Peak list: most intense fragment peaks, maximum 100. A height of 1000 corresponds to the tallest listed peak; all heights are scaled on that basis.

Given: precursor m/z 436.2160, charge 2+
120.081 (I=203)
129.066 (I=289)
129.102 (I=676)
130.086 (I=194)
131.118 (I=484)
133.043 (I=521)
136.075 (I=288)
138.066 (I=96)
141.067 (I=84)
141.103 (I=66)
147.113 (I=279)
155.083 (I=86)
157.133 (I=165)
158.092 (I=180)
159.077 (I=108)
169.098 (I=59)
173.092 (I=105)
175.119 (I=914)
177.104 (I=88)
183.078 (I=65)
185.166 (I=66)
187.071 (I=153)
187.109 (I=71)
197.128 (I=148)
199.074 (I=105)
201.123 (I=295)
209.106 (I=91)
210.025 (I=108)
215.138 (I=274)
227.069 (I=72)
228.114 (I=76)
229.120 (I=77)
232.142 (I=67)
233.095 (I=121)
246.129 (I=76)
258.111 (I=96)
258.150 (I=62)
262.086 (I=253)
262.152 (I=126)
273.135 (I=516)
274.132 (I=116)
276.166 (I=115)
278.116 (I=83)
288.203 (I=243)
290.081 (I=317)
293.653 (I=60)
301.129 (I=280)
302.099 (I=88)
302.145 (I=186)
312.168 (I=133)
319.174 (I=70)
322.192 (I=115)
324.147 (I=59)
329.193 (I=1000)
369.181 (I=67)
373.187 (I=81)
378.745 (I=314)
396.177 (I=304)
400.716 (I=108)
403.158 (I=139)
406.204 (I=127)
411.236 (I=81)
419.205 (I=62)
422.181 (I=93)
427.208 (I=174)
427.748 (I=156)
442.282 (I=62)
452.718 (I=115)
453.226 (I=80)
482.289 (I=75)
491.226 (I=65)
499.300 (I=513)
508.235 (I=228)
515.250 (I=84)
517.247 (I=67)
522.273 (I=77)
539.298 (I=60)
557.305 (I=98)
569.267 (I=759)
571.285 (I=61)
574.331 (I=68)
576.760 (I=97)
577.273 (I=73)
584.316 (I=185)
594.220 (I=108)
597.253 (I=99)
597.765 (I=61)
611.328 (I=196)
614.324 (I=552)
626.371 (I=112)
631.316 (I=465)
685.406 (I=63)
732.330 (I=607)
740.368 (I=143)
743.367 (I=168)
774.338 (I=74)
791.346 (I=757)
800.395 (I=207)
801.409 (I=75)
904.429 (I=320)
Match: AGEDGIPGR 0.99
Modified residues: none
Formula: C35H58N12O14
Calculated monoisotopic mass: 870.4195 Da
Precursor mass error: -2.4 ppm
Bonds covered: 8 of 8
Order taken from the database: none
Annotation:
129.066 b2+
158.092 y1-NH3+
175.119 y1+
232.142 y2+
258.111 b3+
302.099 internal GED
312.168 y3-NH3+
329.193 y3+
427.208 p-H2O++
442.282 y4+
499.300 y5+
614.324 y6+
743.367 y7+
800.395 y8+

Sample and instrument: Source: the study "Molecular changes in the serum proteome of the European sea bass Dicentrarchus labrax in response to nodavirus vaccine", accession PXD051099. Organism: Dicentrarchus labrax. Sample details: material: blood serum. Protease for the digest: trypsin. Acquired on Orbitrap Exploris 480.